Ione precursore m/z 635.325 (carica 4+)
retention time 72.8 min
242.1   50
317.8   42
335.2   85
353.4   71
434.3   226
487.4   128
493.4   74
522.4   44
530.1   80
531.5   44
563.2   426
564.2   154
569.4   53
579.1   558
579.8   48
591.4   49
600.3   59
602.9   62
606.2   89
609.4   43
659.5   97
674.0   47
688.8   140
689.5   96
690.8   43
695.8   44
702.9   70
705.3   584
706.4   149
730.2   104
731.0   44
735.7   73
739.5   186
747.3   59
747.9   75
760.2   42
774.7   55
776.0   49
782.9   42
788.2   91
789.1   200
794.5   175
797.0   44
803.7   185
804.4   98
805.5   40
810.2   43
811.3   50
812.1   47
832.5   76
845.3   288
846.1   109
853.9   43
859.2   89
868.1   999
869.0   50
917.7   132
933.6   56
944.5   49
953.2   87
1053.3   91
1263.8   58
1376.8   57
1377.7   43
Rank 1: LQVLELDHVSEITQEVAAEVC(+57.02)R - very high, 99%
Formula: C108H180N30O38S
Calculated monoisotopic mass: 2537.2796 Da
Explained intensity: 55%
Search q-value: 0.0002
Measured neutral mass: 2537.271 Da
Peak assignments: 335.2 [y2+] | 434.3 [y3+] | 563.2 [y4+] | 317.8 [y5++] | 705.3 [y6+] | 353.4 [y6++] | 933.6 [y8+] | 702.9 [y12++] | 242.1 [b2+] | 811.3 [b7+] | 1263.8 [b11+] | 1376.8 [b12+] | 688.8 [b12++] | 739.5 [b13++] | 803.7 [b14++] | 868.1 [b15++] | 917.7 [b16++] | 953.2 [b17++] | 1053.3 [b19++] | 859.2 [b15-H2O++] | 794.5 [b7-NH3+ or b14-H2O++] | 564.2 [y4+ isotope] | 706.4 [y6+ isotope] | 1377.7 [b12+ isotope]

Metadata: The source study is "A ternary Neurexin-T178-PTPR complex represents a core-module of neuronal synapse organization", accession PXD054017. The study covers Mus musculus and Rattus norvegicus. Conditions of this sample: material: brain membrane fraction; treatment: affinity purification with anti-NRX1A; method: Orbitrap Elite, CID top10. Enzyme used for proteolysis: trypsin. Fragmentation technique: CID. Expect fragment mass errors of up to 0.5 m/z.